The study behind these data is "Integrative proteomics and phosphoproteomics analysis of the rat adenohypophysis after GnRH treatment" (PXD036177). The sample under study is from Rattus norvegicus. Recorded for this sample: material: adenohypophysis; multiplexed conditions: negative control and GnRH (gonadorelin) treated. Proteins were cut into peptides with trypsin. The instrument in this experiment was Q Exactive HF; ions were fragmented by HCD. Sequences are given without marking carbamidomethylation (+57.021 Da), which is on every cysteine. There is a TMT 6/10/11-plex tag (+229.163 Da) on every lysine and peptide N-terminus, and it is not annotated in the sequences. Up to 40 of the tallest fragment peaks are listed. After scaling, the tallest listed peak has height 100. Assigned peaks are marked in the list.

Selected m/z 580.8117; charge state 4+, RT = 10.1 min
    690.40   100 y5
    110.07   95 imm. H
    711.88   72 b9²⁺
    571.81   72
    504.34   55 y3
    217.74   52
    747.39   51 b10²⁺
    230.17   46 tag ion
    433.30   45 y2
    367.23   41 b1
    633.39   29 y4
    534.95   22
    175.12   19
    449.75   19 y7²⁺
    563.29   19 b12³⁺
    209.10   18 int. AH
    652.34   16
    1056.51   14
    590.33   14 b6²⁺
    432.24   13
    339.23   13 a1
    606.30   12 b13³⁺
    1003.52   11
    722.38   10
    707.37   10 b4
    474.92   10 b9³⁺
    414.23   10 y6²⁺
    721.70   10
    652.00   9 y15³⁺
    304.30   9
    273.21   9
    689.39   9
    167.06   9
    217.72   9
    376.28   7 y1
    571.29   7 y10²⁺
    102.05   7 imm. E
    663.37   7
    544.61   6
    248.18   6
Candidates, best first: {"HPQDKDGADAHGEAGK": "99%"}
PTMs: only the fixed ones
Theoretical neutral mass: 2319.2176 Da
Precursor error: +0.0 ppm
Share of listed intensity explained: 70%
Species: Rattus norvegicus
Neutral mass: 2319.218 Da
Order not shown by the fragments: P2-D4, K5-D6, G7-D9